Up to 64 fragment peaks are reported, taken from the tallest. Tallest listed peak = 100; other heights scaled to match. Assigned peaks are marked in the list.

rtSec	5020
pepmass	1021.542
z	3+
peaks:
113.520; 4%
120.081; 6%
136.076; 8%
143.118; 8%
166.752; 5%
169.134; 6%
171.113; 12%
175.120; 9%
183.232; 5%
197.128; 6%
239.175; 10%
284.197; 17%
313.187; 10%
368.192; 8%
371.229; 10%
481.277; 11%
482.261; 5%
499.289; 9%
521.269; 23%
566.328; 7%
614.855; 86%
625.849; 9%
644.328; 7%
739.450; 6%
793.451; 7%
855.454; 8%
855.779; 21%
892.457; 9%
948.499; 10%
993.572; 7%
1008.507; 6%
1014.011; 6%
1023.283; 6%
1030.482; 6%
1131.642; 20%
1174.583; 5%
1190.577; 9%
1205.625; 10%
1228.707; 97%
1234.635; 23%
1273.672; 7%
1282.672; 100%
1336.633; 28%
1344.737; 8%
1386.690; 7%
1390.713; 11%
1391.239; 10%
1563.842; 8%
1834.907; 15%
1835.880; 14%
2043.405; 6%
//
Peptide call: unidentified
Precursor neutral mass: 3061.604 Da

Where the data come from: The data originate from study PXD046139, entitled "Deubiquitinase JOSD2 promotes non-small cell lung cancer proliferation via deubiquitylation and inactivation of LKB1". The specimen is from Homo sapiens. Sample details: material: cell lysate affinity pull-down. Digested with trypsin. The instrument in this experiment was Q Exactive Plus; ions were fragmented by HCD.